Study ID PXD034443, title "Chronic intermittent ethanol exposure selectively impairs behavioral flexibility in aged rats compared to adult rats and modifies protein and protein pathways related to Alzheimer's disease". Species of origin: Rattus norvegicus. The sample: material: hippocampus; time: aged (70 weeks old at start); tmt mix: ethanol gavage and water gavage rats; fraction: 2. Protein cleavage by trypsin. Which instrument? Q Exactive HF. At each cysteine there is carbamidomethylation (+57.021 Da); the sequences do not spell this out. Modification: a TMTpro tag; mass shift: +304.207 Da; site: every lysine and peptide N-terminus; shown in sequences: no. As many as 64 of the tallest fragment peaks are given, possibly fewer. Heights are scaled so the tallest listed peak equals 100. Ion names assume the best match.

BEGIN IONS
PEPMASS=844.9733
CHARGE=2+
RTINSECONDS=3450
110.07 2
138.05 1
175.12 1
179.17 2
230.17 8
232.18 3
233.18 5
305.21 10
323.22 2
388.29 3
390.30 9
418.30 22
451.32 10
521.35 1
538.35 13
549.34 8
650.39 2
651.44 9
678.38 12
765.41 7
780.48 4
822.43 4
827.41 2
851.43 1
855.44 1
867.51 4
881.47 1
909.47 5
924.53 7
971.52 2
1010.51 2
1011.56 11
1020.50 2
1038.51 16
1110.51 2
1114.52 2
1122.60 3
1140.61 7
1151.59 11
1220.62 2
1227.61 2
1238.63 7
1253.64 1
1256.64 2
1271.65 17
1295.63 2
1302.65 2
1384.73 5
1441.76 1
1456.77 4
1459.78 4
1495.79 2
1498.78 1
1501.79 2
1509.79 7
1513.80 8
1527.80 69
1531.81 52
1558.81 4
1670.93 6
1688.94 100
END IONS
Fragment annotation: [(305.21, "whole tag"), (390.30, "a1"), (418.30, "b1"), (451.32, "y1"), (521.35, "a2"), (538.35, "y2"), (549.34, "b2"), (650.39, "a3"), (651.44, "y3"), (678.38, "b3"), (765.41, "b4"), (780.48, "y4"), (822.43, "b5"), (867.51, "y5"), (881.47, "a6"), (909.47, "b6"), (924.53, "y6"), (1010.51, "a7"), (1011.56, "y7"), (1020.50, "b7-H2O"), (1038.51, "b7"), (1122.60, "y8-H2O"), (1140.61, "y8"), (1151.59, "b8"), (1220.62, "b9-H2O"), (1238.63, "b9"), (1253.64, "y9-H2O"), (1271.65, "y9"), (1688.94, "precursor")]
Call: IMESGSELSK - 0.99
Modified residues: only the fixed ones
Theoretical neutral mass: 1687.9312 Da
Error: +0.5 ppm
Intensity explained: 59%
Cleavages seen: 9 of 9
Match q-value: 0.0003
Species: Rattus norvegicus
Precursor neutral mass: 1687.932 Da